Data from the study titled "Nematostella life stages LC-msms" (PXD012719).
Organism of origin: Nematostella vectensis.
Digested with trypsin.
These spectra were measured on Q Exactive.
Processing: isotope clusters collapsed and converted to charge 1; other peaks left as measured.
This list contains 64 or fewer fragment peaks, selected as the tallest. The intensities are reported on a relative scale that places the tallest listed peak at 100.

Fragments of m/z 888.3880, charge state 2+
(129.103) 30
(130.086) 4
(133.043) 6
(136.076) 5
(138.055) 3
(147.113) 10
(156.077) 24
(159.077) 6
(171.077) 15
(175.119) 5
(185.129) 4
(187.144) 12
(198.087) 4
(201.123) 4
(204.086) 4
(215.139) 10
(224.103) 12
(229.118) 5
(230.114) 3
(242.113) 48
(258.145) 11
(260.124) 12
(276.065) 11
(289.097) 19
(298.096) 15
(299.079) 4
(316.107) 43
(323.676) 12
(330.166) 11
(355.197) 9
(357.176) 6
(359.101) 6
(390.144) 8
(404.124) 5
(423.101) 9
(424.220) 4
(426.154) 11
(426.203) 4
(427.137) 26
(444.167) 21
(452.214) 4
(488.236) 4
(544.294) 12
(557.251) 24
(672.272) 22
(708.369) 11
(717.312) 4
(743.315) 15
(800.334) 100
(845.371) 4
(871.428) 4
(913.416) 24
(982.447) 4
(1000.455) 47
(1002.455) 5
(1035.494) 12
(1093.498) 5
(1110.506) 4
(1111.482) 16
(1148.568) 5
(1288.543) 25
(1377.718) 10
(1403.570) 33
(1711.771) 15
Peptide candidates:
#1 ASTLDC(cam)QSLGADIQC(cam)H, probability 99%
Formula: C70H114N22O28S2
Calculated monoisotopic mass: 1774.7614 Da
Mass error: +0.0 ppm
Explained intensity: 73%
Bond coverage: 13 of 15
From protein: CLIC N-terminal domain-containing protein (NEMVEDRAFT_v1g242968, A7S5C0)
Residues: 15-30
Taxon: Nematostella vectensis
Observed mass: 1774.761 Da
Residues whose order the peaks leave open: A1-S2, C6-Q7
Ion assignments: 133.043 -> imm(C(cam)); 156.077 -> y(1)+; 159.077 -> b(2)+; 187.144 -> internal TL-CO; 201.123 -> internal SL; 215.139 -> internal TL; 229.118 -> internal LD; 242.113 -> b(3)-H2O+; 258.145 -> internal SLG; 260.124 -> b(3)+; 276.065 -> internal DC(cam); 289.097 -> internal C(cam)Q; 298.096 -> y(2)-H2O+; 316.107 -> y(2)+; 330.166 -> internal TLD; 355.197 -> b(4)-H2O+; 357.176 -> internal DIQ; 404.124 -> internal DC(cam)Q; 426.154 -> y(3)-H2O+; 427.137 -> y(3)-NH3+; 444.167 -> y(3)+; 488.236 -> b(5)+; 557.251 -> y(4)+; 672.272 -> y(5)+; 743.315 -> y(6)+; 800.334 -> y(7)+; 913.416 -> y(8)+; 982.447 -> y(9)-H2O+; 1000.455 -> y(9)+; 1110.506 -> y(10)-H2O+; 1111.482 -> y(10)-NH3+; 1288.543 -> y(11)+; 1403.570 -> y(12)+